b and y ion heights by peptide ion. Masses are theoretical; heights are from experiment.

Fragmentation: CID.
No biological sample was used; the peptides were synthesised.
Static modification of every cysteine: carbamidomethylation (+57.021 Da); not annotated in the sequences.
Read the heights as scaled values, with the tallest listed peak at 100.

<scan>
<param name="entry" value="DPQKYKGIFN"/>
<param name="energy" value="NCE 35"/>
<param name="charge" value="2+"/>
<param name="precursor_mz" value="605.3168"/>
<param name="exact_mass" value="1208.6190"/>
<mz_array>213.087 280.129 289.668 341.146 371.200 380.703 393.213 409.214 435.248 450.235 465.756 469.241 499.277 539.290 547.803 578.330 632.304 741.393 760.399 817.420 869.488 930.504 997.547 1077.573</mz_array>
<intensity_array>1 4 1 1 1 1 1 1 1 1 1 2 4 32 100 3 2 9 2 1 9 5 1 2</intensity_array>
<assignment>"b2" "y2" "y5 2+" "b3" "y6 2+" "b6 2+" "y3" "b7 2+" "y7 2+" "y4" "b8 2+" "b4" "y8 2+" "b9 2+" "y9 2+" "y5" "b5" "y6" "b6" "b7" "y7" "b8" "y8" "b9"</assignment>
</scan>

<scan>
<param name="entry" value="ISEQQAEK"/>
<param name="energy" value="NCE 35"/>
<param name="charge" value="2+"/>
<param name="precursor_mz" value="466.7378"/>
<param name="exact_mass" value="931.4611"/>
<mz_array>147.113 201.123 238.129 276.155 302.158 330.166 347.193 366.680 410.196 458.225 475.251 586.283 603.310 657.320 732.352 786.363 819.384</mz_array>
<intensity_array>3 26 1 7 2 3 6 9 10 100 9 13 22 4 62 14 42</intensity_array>
<assignment>"y1" "b2" "y4 2+" "y2" "y5 2+" "b3" "y3" "y6 2+" "y7 2+" "b4" "y4" "b5" "y5" "b6" "y6" "b7" "y7"</assignment>
</scan>

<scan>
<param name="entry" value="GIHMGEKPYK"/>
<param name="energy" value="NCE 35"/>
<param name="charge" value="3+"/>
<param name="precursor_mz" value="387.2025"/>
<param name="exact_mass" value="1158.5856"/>
<mz_array>147.113 171.113 204.118 268.166 308.172 310.176 313.142 332.687 361.198 407.229 425.716 426.718 439.212 495.247 496.234 507.247 535.324 551.789 625.276 664.366 721.388 753.371 850.424 852.428</mz_array>
<intensity_array>3 7 4 2 7 2 1 1 7 20 1 23 2 100 70 10 2 1 10 1 6 1 1 2</intensity_array>
<assignment>"y1" "b2" "y3 2+" "y4 2+" "b3" "y2" "b6 2+" "y5 2+" "y6 2+" "y3" "b8 2+" "y7 2+" "b4" "y8 2+" "b5" "b9 2+" "y4" "y9 2+" "b6" "y5" "y6" "b7" "b8" "y7"</assignment>
</scan>

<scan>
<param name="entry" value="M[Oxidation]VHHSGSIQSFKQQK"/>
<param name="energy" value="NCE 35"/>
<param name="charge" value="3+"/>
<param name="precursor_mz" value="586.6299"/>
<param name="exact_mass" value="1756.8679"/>
<mz_array>192.589 202.119 247.111 261.118 266.166 275.171 304.634 333.145 339.700 376.661 383.216 384.170 403.230 433.203 447.246 497.232 503.788 521.229 531.325 540.748 547.304 575.814 608.261 619.330 665.282 678.330 678.393 687.860 742.359 752.314 756.389 765.425 806.388 865.398 893.484 993.457 1006.568 1080.489 1093.600 1150.621 1227.557 1237.654</mz_array>
<intensity_array>1 4 7 6 2 12 3 5 7 15 14 14 10 19 15 64 11 26 31 27 26 24 7 42 10 45 45 100 31 19 51 75 44 21 19 15 3 1 1 5 2 4</intensity_array>
<assignment>"b3 2+" "y3 2+" "b2" "b4 2+" "y4 2+" "y2" "b5 2+" "b6 2+" "y5 2+" "b7 2+" "y6 2+" "b3" "y3" "b8 2+" "y7 2+" "b9 2+" "y8 2+" "b4" "y4" "b10 2+" "y9 2+" "y10 2+" "b5" "y11 2+" "b6" "b12 2+" "y5" "y12 2+" "b13 2+" "b7" "y13 2+" "y6" "b14 2+" "b8" "y7" "b9" "y8" "b10" "y9" "y10" "b11" "y11"</assignment>
</scan>

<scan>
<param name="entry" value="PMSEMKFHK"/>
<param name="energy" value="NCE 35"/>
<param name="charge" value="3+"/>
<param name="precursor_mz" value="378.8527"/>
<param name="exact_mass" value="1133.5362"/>
<mz_array>147.113 216.124 229.101 280.171 284.172 316.133 345.691 352.659 426.193 431.240 445.175 453.729 494.723 519.249 559.335 576.216 690.376 704.311 819.418 851.379 906.450</mz_array>
<intensity_array>1 2 4 1 1 1 100 1 1 5 23 9 9 6 2 1 1 1 1 1 1</intensity_array>
<assignment>"y1" "y3 2+" "b2" "y4 2+" "y2" "b3" "y5 2+" "b6 2+" "b7 2+" "y3" "b4" "y7 2+" "b8 2+" "y8 2+" "y4" "b5" "y5" "b6" "y6" "b7" "y7"</assignment>
</scan>

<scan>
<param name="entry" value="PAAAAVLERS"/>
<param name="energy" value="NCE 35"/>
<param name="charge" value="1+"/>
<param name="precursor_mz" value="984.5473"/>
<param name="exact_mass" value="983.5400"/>
<mz_array>311.171 382.208 391.194 481.277 504.278 594.361 603.346 674.383 723.404 745.420 816.457 879.505 887.495</mz_array>
<intensity_array>8 32 2 36 3 17 4 6 19 5 7 100 4</intensity_array>
<assignment>"b4" "b5" "y3" "b6" "y4" "b7" "y5" "y6" "b8" "y7" "y8" "b9" "y9"</assignment>
</scan>

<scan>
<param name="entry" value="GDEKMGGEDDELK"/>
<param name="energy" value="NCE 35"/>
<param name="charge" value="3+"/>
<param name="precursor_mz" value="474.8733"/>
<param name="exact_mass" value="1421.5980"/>
<mz_array>147.113 173.056 195.123 215.600 252.637 260.197 281.121 302.098 310.150 338.142 374.672 389.239 402.663 403.182 430.193 431.693 460.177 497.213 504.266 517.690 561.234 561.261 582.211 618.255 619.293 625.782 638.754 675.277 683.296 748.336 804.319 805.357 862.379 919.346 993.419 1034.373 1163.416</mz_array>
<intensity_array>2 17 1 1 1 9 1 3 5 1 2 6 5 7 2 10 5 11 6 1 25 25 6 8 25 100 2 3 2 3 2 2 3 1 1 1 1</intensity_array>
<assignment>"y1" "b2" "y3 2+" "b4 2+" "y4 2+" "y2" "b5 2+" "b3" "y5 2+" "b7 2+" "y6 2+" "y3" "b8 2+" "y7 2+" "b4" "y8 2+" "b9 2+" "y9 2+" "y4" "b10 2+" "b5" "y10 2+" "b11 2+" "b6" "y5" "y11 2+" "b12 2+" "b7" "y12 2+" "y6" "b8" "y7" "y8" "b9" "y9" "b10" "b11"</assignment>
</scan>

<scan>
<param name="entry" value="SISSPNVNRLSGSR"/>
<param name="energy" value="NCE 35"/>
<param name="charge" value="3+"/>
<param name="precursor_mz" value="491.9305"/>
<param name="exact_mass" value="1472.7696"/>
<mz_array>160.090 175.119 201.123 260.148 262.151 288.155 319.172 338.198 375.187 395.220 406.204 472.240 478.251 501.776 519.289 534.793 550.302 578.309 593.818 606.820 637.334 650.336 675.390 685.352 693.876 789.433 799.394 955.496</mz_array>
<intensity_array>1 1 7 1 1 1 1 1 1 1 1 1 1 1 1 1 4 1 5 1 100 1 1 1 1 1 1 1</intensity_array>
<assignment>"y3 2+" "y1" "b2" "y5 2+" "y2" "b3" "y3" "y6 2+" "b4" "y7 2+" "y4" "b5" "b9 2+" "y9 2+" "y5" "b10 2+" "y10 2+" "b11 2+" "y11 2+" "b12 2+" "y12 2+" "b13 2+" "y6" "b7" "y13 2+" "y7" "b8" "b9"</assignment>
</scan>

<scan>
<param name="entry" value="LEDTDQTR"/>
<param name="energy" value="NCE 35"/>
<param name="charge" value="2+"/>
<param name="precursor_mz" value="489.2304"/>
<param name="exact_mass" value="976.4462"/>
<mz_array>175.119 243.134 260.130 276.167 310.654 358.161 368.167 404.225 459.209 519.252 574.235 620.300 702.294 735.327 803.342 864.369</mz_array>
<intensity_array>7 36 2 6 2 10 1 10 10 11 5 16 4 100 4 8</intensity_array>
<assignment>"y1" "b2" "y4 2+" "y2" "y5 2+" "b3" "y6 2+" "y3" "b4" "y4" "b5" "y5" "b6" "y6" "b7" "y7"</assignment>
</scan>